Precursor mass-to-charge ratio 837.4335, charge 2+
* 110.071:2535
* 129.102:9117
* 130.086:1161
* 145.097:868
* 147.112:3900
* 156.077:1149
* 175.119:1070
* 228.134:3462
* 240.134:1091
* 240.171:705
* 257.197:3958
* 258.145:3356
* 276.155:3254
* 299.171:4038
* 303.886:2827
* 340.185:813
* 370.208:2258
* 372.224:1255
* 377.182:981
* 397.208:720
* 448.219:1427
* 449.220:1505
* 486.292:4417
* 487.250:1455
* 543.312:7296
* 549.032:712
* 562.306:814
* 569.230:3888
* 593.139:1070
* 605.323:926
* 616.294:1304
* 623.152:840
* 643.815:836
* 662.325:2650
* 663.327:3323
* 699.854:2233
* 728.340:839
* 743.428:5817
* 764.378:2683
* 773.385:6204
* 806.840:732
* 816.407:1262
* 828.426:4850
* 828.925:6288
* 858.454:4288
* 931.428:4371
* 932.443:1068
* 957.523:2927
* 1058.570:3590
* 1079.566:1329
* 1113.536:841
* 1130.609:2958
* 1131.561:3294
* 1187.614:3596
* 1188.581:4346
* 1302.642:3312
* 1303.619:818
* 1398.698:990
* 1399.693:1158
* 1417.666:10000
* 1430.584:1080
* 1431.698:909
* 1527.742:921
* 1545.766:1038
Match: KKDDETVDSLGPLEK (prob. 99%)
Calculated mass: 1672.8519 Da; Matched intensity: 71%; Bonds covered: 12 of 14; From protein: Cell division cycle protein 23 homolog (CDC23, Q9UJX2)
Assignments: 1417.666 [y13]; 129.102 [y1-H2O]; 543.312 [y5]; 828.925 [parent-NH3^2+]; 773.385 [y14^2+]; 743.428 [y7]; 828.426 [parent-H2O^2+]; 486.292 [y4]; 931.428 [b8]; 1188.581 [b11]; 858.454 [y8]; 257.197 [b2]; 147.112 [y1]; 1187.614 [y11]; 1058.570 [y10]; 258.145 [y2-H2O]; 1302.642 [y12]; 1131.561 [b10]; 276.155 [y2]; 957.523 [y9]; 764.378 [b14^2+]; 699.854 [b13^2+]; 487.250 [b4]; 616.294 [b5]; 816.407 [b7]; 372.224 [b3]; 130.086 [y1-NH3]; 1399.693 [b13 iso1]; 1545.766 [y14]; 1398.698 [b13]; 1527.742 [b14]; 1113.536 [b10-H2O]; 340.185 [int(PLE)]; 397.208 [int(GPLE)]; 240.171 [b2-NH3]

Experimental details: The sample was taken from Homo sapiens. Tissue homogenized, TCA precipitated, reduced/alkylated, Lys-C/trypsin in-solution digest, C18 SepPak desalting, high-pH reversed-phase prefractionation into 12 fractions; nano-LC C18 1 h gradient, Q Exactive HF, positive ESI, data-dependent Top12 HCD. Sample details: material: right atrium biopsy; clinical group: mitral valve regurgitation; fraction: 9. Protein digestion was performed with trypsin. Peptides were fragmented with HCD.